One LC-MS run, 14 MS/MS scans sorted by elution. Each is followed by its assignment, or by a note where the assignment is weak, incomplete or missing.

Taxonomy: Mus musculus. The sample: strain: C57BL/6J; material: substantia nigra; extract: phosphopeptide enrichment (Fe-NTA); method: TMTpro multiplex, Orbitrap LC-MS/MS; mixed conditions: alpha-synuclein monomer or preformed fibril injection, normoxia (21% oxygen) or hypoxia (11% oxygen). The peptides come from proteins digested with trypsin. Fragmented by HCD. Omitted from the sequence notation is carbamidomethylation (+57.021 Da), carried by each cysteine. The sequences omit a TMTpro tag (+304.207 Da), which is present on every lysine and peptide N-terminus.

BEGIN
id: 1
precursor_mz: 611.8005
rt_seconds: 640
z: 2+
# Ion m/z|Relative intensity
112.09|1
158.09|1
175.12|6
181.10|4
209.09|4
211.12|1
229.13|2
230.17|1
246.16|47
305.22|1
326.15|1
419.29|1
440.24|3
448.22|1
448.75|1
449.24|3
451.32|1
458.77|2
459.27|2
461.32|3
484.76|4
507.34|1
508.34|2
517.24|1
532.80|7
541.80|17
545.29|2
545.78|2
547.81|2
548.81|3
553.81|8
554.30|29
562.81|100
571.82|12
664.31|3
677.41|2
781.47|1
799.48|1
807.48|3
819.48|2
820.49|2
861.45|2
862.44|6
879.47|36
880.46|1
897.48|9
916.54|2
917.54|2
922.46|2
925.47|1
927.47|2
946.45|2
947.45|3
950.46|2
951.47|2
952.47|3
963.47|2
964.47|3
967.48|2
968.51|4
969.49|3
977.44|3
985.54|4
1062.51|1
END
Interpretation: RFS[Phospho]SDAR
Certainty: 95%
Mods: phosphorylation on S3; Taxon: Mus musculus
Identified fragments:
y_1+	175.12
y_2+	246.16
y_4+	448.22
b_1+	461.32
b_5+	977.44
y_1-NH3+	158.09
y_2-NH3+	229.13
y_5-H3PO4+	517.24
y_6-H3PO4+	664.31
b_3-H3PO4+	677.41
b_5-H3PO4+	879.47
b_5-H3PO4++	440.24
precursor-H3PO4++	562.81
imm(R-NH3)	112.09
intact tag	305.22

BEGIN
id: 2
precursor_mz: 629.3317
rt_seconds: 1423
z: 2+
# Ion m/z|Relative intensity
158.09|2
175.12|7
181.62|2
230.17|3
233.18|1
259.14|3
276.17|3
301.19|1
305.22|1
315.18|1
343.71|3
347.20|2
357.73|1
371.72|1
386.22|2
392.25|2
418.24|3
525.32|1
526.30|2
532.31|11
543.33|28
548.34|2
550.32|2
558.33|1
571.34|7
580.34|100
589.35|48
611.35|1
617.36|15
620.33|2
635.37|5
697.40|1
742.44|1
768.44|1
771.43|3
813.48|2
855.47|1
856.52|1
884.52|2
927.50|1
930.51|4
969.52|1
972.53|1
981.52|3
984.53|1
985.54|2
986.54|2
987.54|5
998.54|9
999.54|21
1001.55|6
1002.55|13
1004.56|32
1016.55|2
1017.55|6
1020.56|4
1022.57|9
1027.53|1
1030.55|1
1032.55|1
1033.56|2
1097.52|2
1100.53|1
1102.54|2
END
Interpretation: SAS[Phospho]PLAATR
Certainty: 99%
Mods: phosphorylation on S3; Taxon: Mus musculus
Identified fragments:
y_1+	175.12
y_2+	276.17
y_3+	347.20
y_4+	418.24
b_1+	392.25
y_1-NH3+	158.09
y_2-NH3+	259.14
y_6-NH3+	611.35
y_7-H3PO4+	697.40
y_8-H3PO4+	768.44
b_3-H3PO4+	532.31
b_5-H3PO4+	742.44
b_6-H3PO4+	813.48
b_7-H3PO4+	884.52
precursor-H3PO4++	580.34
precursor-H2O++	620.33
intact tag	305.22

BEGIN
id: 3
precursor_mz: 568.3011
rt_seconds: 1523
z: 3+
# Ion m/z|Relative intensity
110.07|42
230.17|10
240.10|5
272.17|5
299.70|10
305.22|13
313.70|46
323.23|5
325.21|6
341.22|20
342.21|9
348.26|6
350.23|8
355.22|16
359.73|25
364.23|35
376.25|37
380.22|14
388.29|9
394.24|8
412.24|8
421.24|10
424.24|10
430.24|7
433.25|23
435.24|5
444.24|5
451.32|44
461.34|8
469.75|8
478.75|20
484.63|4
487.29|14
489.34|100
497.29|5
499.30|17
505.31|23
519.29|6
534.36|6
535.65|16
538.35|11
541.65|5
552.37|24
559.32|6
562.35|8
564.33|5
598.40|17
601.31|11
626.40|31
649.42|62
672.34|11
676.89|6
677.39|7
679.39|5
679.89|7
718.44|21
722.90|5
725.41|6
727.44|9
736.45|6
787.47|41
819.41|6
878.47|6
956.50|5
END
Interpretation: ALHTCS[Phospho]PTK
Certainty: 98%
Mods: phosphorylation on S6; Taxon: Mus musculus
Identified fragments:
y_1+	451.32
y_2+	552.37
y_3+	649.42
y_3++	325.21
b_1+	376.25
b_2+	489.34
b_3+	626.40
b_3++	313.70
b_4+	727.44
b_4++	364.23
b_5++	444.24
y_2-H2O+	534.36
y_4-H3PO4+	718.44
y_4-H3PO4++	359.73
y_5-H3PO4+	878.47
b_4-H2O++	355.22
b_5-H2O++	435.24
b_6-H3PO4+	956.50
b_6-H3PO4++	478.75
a_1+	348.26
a_2+	461.34
a_3+	598.40
imm(H)	110.07
intact tag	305.22

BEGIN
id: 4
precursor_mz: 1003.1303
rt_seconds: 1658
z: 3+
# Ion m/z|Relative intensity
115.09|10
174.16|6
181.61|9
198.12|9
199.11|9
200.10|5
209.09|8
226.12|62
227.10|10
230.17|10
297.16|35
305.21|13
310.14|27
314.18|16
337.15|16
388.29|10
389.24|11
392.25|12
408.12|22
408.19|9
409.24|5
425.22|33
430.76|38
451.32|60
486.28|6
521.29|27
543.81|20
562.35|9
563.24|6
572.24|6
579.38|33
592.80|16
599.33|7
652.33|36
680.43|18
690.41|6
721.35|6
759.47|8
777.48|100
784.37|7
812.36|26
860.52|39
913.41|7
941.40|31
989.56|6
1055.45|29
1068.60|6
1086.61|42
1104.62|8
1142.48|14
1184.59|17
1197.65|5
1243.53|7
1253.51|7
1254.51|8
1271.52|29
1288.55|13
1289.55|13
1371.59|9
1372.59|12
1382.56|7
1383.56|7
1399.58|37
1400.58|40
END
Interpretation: SEMCENSEQPQAQPET[Phospho]PTQK
Certainty: 99%
Mods: phosphorylation on T16; Taxon: Mus musculus
Identified fragments:
y_1+	451.32
y_2+	579.38
y_3+	680.43
y_4+	777.48
y_4++	389.24
y_7+	1184.59
y_7++	592.80
b_1+	392.25
b_2+	521.29
b_3+	652.33
b_4+	812.36
b_5+	941.40
b_6+	1055.45
b_7+	1142.48
b_8+	1271.52
b_9+	1399.58
y_2-NH3+	562.35
y_4-H2O+	759.47
y_5-H3PO4+	860.52
y_5-H3PO4++	430.76
y_6-H3PO4+	989.56
y_7-H3PO4+	1086.61
y_7-H3PO4++	543.81
b_8-H2O+	1253.51
b_9-NH3+	1382.56
a_4+	784.37
a_5+	913.41
a_8+	1243.53
a_9+	1371.59
internal QP-CO	198.12
internal PT	199.11
internal QA	200.10
internal PE-H2O	209.09
internal QP	226.12
internal PE	227.10
internal PQA	297.16
internal PET[Phospho]	408.12
internal QPQA	425.22
intact tag	305.21
b_8-H2O+ isotope	1254.51
a_9+ isotope	1372.59
b_9-NH3+ isotope	1383.56
b_9+ isotope	1400.58

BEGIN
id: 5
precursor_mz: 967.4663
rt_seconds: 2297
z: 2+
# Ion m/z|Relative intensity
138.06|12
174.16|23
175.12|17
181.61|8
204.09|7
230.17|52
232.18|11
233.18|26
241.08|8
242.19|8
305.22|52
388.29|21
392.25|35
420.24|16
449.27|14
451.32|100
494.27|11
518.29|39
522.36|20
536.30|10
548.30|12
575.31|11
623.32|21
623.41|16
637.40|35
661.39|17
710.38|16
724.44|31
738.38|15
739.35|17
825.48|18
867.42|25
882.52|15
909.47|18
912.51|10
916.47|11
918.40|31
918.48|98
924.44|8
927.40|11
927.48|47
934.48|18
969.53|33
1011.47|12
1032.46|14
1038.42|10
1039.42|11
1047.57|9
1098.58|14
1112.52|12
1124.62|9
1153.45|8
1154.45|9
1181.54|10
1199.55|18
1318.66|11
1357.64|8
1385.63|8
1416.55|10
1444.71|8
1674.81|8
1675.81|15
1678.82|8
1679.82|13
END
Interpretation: SGS[Phospho]GYEGSTSWK
Certainty: 99%
Mods: phosphorylation on S3; Taxon: Mus musculus
Identified fragments:
y_1+	451.32
y_2+	637.40
y_3+	724.44
y_4+	825.48
y_5+	912.51
y_6+	969.53
y_7+	1098.58
y_9+	1318.66
b_1+	392.25
b_2+	449.27
y_11-H3PO4+	1444.71
b_3-H3PO4+	518.29
b_4-H3PO4+	575.31
b_5-H3PO4+	738.38
b_6-H3PO4+	867.42
b_7-H3PO4+	924.44
b_8-H3PO4+	1011.47
b_9-H3PO4+	1112.52
b_10-H3PO4+	1199.55
b_11-H3PO4+	1385.63
precursor-H3PO4++	918.48
intact tag	305.22

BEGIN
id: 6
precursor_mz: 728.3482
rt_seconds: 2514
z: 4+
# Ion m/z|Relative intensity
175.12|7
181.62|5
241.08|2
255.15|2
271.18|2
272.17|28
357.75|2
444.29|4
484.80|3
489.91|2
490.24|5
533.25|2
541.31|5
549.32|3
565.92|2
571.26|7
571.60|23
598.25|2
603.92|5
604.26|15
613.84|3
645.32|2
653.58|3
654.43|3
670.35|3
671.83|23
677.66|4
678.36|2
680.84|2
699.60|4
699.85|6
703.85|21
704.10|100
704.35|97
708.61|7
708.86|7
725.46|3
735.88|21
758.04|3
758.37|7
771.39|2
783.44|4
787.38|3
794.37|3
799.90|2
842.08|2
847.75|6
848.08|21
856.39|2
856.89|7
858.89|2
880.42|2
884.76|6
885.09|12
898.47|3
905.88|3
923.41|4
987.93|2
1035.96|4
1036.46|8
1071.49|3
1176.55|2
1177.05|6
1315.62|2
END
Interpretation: RPLAPEEEEDAGCRDLESLS[Phospho]PR
Certainty: 85%
Close rivals: RPLAPEEEEDAGCRDLES[Phospho]LSPR - 15%
Mods: phosphorylation on S20; Taxon: Mus musculus
Identified fragments (first sequence):
y_1+	175.12
y_2+	272.17
b_6++	484.80
b_7++	549.32
b_8++	613.84
b_9++	678.36
b_10++	735.88
b_11++	771.39
b_12++	799.90
b_17+++	758.04
y_2-NH3+	255.15
y_5-H3PO4+	541.31
y_6-H3PO4+	670.35
y_7-H3PO4+	783.44
y_8-H3PO4+	898.47
y_12-H3PO4++	671.83
y_18-H3PO4++	1035.96
y_19-H3PO4++	1071.49
y_21-H3PO4++	1176.55
b_2-NH3++	271.18
b_3-NH3+	654.43
b_4-NH3+	725.46
precursor-H3PO4++++	703.85
b_17+++ isotope	758.37
y_18-H3PO4++ isotope	1036.46

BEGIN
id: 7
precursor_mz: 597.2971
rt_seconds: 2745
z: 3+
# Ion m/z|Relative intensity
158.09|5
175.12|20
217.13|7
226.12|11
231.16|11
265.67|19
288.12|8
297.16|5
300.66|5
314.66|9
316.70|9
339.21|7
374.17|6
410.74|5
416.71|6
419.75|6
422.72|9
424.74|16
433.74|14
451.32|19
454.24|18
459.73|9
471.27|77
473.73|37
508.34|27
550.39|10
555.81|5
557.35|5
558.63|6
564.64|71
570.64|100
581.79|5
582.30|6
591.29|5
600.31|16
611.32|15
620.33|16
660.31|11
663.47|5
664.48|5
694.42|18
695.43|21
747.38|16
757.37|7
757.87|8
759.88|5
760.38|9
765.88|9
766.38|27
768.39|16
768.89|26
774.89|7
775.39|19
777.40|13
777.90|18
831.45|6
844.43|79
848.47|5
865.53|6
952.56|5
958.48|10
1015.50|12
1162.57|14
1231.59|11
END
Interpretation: RS[Phospho]FGNPFEPQAR
Certainty: 99%
Mods: phosphorylation on S2; Taxon: Mus musculus
Identified fragments:
y_1+	175.12
y_4+	471.27
y_5+	600.31
y_6+	747.38
y_7+	844.43
y_7++	422.72
y_8+	958.48
y_9+	1015.50
y_10+	1162.57
y_10++	581.79
b_1++	231.16
b_2++	314.66
b_3+	775.39
b_4++	416.71
b_5++	473.73
b_8++	660.31
y_1-NH3+	158.09
y_4-NH3+	454.24
y_5-H2O+	582.30
y_11-H3PO4+	1231.59
b_2-H3PO4++	265.67
b_3-H2O+	757.37
b_3-H3PO4++	339.21
b_5-H3PO4+	848.47
b_5-H3PO4++	424.74
b_8-H3PO4++	611.32
precursor-H3PO4+++	564.64
precursor-H2O+++	591.29
internal PQ	226.12
internal PQA	297.16
internal PFE	374.17

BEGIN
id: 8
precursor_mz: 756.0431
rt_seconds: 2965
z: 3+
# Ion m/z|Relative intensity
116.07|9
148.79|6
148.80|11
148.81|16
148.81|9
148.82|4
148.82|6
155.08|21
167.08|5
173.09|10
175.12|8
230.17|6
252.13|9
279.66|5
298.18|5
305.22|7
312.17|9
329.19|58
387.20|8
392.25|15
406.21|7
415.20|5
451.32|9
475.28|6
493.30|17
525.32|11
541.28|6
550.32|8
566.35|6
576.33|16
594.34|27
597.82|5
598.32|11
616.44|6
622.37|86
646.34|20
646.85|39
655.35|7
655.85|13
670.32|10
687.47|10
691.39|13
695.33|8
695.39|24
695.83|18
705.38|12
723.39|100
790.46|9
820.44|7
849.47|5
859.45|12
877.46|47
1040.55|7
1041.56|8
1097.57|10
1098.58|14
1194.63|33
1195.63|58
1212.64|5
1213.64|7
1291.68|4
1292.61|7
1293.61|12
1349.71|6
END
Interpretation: STTEPGPPGYSVS[Phospho]PPVPGR
Certainty: 98%
Mods: phosphorylation on S13; Taxon: Mus musculus
Identified fragments:
y_1+	175.12
y_3+	329.19
y_5+	525.32
y_6+	622.37
y_12+	1292.61
y_13++	695.33
b_1+	392.25
b_2+	493.30
b_3+	594.34
b_4+	723.39
b_5+	820.44
b_6+	877.46
y_3-NH3+	312.17
y_7-H3PO4+	691.39
y_8-H3PO4+	790.46
y_10-H3PO4+	1040.55
y_11-H3PO4+	1097.57
y_12-H3PO4+	1194.63
y_12-H3PO4++	597.82
y_13-H3PO4+	1291.68
y_13-H3PO4++	646.34
b_2-H2O+	475.28
b_3-H2O+	576.33
b_4-H2O+	705.38
b_6-H2O+	859.45
a_3+	566.35
a_4+	695.39
a_6+	849.47
internal PG	155.08
internal PGP	252.13
internal PGPPG	406.21
internal PPGY	415.20
intact tag	305.22
y_10-H3PO4+ isotope	1041.56

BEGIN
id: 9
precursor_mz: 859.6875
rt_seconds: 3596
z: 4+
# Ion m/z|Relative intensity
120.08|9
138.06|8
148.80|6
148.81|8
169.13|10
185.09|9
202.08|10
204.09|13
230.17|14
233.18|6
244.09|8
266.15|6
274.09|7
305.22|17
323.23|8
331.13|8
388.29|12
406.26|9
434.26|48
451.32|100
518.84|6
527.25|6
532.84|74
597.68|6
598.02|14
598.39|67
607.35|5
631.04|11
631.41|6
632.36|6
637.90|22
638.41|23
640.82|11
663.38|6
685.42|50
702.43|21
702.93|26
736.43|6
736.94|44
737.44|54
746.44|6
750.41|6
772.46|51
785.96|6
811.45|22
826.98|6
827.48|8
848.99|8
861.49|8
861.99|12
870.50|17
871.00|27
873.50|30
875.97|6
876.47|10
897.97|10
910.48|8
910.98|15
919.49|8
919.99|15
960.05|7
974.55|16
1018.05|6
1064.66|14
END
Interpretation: EPTKPLES[Phospho]PTS[Phospho]PVSNETTSSFK
Certainty: 75%
Close rivals: EPTKPLES[Phospho]PT[Phospho]SPVSNETTSSFK - 20%
Taxon: Mus musculus
Identified fragments (first sequence):
y_1+	451.32
y_2+	598.39
y_3+	685.42
y_4+	772.46
y_5+	873.50
y_6+	974.55
b_1+	434.26
b_3+	632.36
b_4+	1064.66
b_4++	532.84
b_6++	637.90
b_7++	702.43
b_8-H3PO4++	736.94
b_10-H2O++	875.97
b_11-H3PO4++	919.49
a_1+	406.26
internal SN	202.08
internal NE	244.09
internal SNE	331.13
internal PVSNE	527.25
internal PTK	631.41
imm(F)	120.08
intact tag	305.22
b_6++ isotope	638.41
b_7++ isotope	702.93
b_8-H3PO4++ isotope	737.44
b_10-H2O++ isotope	876.47
b_11-H3PO4++ isotope	919.99

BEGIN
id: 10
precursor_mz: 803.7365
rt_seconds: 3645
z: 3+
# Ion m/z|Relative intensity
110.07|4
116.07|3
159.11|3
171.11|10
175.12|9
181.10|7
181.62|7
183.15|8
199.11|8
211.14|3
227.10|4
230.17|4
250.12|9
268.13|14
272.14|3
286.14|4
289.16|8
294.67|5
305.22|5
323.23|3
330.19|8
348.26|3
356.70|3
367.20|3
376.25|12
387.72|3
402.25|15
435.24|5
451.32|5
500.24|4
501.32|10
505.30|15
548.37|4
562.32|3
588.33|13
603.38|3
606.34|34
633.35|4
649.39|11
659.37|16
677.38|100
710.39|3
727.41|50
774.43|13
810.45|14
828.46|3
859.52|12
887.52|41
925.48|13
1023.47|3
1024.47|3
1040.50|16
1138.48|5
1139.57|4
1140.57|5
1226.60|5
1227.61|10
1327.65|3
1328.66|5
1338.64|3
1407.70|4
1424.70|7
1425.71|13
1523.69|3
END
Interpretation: AETAPLPTSVDDT[Phospho]PEVLNR
Certainty: 99%
Mods: phosphorylation on T13; Taxon: Mus musculus
Identified fragments:
y_1+	175.12
y_2+	289.16
y_3+	402.25
y_4+	501.32
y_6+	727.41
y_9+	1138.48
b_1+	376.25
b_2+	505.30
b_3+	606.34
b_4+	677.38
b_5+	774.43
b_6+	887.52
y_2-NH3+	272.14
y_6-NH3+	710.39
y_7-H3PO4+	810.45
y_8-H3PO4+	925.48
y_9-H3PO4+	1040.50
y_10-H3PO4+	1139.57
y_11-H3PO4+	1226.60
y_12-H3PO4+	1327.65
y_13-H3PO4+	1424.70
b_3-H2O+	588.33
b_4-H2O+	659.37
a_1+	348.26
a_4+	649.39
a_6+	859.52
internal PT-CO	171.11
internal PT-H2O	181.10
internal PL-CO	183.15
internal PT	199.11
internal PL	211.14
internal PE	227.10
internal PTS-H2O	268.13
internal PTS	286.14
internal PTSVD	500.24
intact tag	305.22
y_10-H3PO4+ isotope	1140.57
y_12-H3PO4+ isotope	1328.66

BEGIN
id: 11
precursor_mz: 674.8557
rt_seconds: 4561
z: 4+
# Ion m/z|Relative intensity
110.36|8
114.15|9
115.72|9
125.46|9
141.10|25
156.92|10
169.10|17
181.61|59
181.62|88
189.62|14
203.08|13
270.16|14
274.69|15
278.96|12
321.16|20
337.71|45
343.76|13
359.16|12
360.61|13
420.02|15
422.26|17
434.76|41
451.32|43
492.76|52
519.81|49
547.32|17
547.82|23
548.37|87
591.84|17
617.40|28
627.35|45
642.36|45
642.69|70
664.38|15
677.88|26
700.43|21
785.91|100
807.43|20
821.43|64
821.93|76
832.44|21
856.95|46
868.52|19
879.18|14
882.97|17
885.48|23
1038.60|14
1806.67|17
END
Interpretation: KEGDGSATTDAAPATS[Phospho]PK
Certainty: 98%
Mods: phosphorylation on S16; Taxon: Mus musculus
Identified fragments:
y_1+	451.32
y_2+	548.37
y_2++	274.69
y_6++	492.76
b_4+	1038.60
b_4++	519.81
b_6++	591.84
b_7++	627.35
b_8++	677.88
b_10++	785.91
b_11++	821.43
b_12++	856.95
y_3-H3PO4+	617.40
internal AP-CO	141.10
internal AP	169.10
b_11++ isotope	821.93

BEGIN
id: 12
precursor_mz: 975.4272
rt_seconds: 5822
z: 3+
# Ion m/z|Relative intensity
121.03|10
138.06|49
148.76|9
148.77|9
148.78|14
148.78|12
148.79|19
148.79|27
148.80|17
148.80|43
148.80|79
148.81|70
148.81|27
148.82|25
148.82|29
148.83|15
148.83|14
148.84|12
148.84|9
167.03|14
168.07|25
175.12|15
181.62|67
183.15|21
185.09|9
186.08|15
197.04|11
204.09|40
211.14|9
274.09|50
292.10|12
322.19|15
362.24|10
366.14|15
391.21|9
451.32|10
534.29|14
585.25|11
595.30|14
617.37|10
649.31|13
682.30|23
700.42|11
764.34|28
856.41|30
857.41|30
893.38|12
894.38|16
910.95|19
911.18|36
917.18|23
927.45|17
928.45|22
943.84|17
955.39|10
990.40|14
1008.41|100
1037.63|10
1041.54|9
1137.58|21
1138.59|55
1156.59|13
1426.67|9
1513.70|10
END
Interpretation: GGDDDEDPPLSGDDPLAGGFGFS[Phospho]FR
Certainty: 99%
Mods: phosphorylation on S23; Taxon: Mus musculus
Identified fragments:
y_1+	175.12
y_2+	322.19
b_1+	362.24
b_3+	534.29
b_4+	649.31
b_5+	764.34
b_6+	893.38
b_7+	1008.41
y_3-H3PO4+	391.21
y_5-H3PO4+	595.30
y_8-H3PO4+	856.41
y_9-H3PO4+	927.45
y_11-H3PO4+	1137.58
b_7-H2O+	990.40
internal PLSGDD	585.25
y_8-H3PO4+ isotope	857.41

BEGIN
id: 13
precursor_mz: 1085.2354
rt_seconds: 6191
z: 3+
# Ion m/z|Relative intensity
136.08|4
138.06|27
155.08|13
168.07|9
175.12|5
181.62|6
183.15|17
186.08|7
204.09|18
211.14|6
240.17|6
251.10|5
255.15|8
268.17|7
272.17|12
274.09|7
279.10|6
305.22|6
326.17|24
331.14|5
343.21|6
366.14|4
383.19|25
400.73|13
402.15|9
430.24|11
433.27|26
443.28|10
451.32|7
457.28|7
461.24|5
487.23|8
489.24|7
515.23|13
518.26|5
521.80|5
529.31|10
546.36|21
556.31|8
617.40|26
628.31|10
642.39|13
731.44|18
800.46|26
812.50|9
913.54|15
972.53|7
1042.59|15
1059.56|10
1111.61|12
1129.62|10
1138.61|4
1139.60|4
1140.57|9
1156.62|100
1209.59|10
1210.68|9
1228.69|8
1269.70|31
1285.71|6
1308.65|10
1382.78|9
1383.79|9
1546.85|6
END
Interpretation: QLANS[Phospho]LESVGPIDYILPSCGIIVSAPR
Certainty: 99%
Mods: phosphorylation on S5; Taxon: Mus musculus
Identified fragments:
y_1+	175.12
y_2+	272.17
y_3+	343.21
y_4+	430.24
y_5+	529.31
y_6+	642.39
y_8+	812.50
y_9+	972.53
y_10+	1059.56
y_11+	1156.62
y_12+	1269.70
y_13+	1382.78
b_1+	433.27
b_2+	546.36
b_3+	617.40
b_4+	731.44
b_7+	1140.57
y_2-NH3+	255.15
y_11-H2O+	1138.61
b_5-H3PO4+	800.46
b_6-H3PO4+	913.54
b_7-H3PO4+	1042.59
b_8-H3PO4+	1129.62
b_8-H2O+	1209.59
b_9-H3PO4+	1228.69
b_9-H2O+	1308.65
b_10-H3PO4+	1285.71
internal GP	155.08
internal PI-CO	183.15
internal PI	211.14
internal DY-CO	251.10
internal GPI	268.17
internal DY	279.10
internal PID	326.17
internal CGI	331.14
internal GPID	383.19
internal PSCG	402.15
internal PIDY	489.24
internal PSCGI	515.23
internal PSCGII	628.31
imm(Y)	136.08
intact tag	305.22
y_11-H2O+ isotope	1139.60
y_13+ isotope	1383.79

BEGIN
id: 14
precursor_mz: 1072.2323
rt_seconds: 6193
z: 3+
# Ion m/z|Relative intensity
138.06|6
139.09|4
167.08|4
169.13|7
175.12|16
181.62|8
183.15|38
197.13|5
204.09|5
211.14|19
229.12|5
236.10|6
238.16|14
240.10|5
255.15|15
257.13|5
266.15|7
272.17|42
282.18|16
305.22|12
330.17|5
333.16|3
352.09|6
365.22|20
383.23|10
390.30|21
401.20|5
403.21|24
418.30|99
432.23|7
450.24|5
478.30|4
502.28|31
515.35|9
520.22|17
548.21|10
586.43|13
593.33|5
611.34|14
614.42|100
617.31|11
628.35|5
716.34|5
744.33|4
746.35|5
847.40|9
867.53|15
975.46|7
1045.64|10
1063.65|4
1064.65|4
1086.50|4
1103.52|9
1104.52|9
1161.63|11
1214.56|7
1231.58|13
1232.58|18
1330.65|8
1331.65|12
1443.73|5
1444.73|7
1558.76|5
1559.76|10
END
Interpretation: IPVPSS[Phospho]PVPIATIDLVQQQTEDVMPR
Certainty: 75%
Close rivals: IPVPS[Phospho]SPVPIATIDLVQQQTEDVMPR - 25%
Taxon: Mus musculus
Identified fragments (first sequence):
y_1+	175.12
y_2+	272.17
y_3+	403.21
y_4+	502.28
y_5+	617.31
y_6+	746.35
y_7+	847.40
y_8+	975.46
y_9+	1103.52
y_10+	1231.58
y_11+	1330.65
y_12+	1443.73
y_13+	1558.76
b_1+	418.30
b_2+	515.35
b_3+	614.42
b_8+	1161.63
y_2-NH3+	255.15
y_9-NH3+	1086.50
y_10-NH3+	1214.56
b_6-H3PO4+	867.53
b_8-H3PO4+	1063.65
a_1+	390.30
a_3+	586.43
internal PV-CO	169.13
internal PI-CO	183.15
internal PV	197.13
internal PI	211.14
internal ID	229.12
internal QQ	257.13
internal PIA	282.18
internal TID	330.17
internal PSS[Phospho]	352.09
internal PIAT	383.23
internal ATID	401.20
internal PVPIA	478.30
internal PVPSS[Phospho]	548.21
internal PIATID	611.34
intact tag	305.22
b_8-H3PO4+ isotope	1064.65
y_9+ isotope	1104.52
y_10+ isotope	1232.58
y_11+ isotope	1331.65
y_12+ isotope	1444.73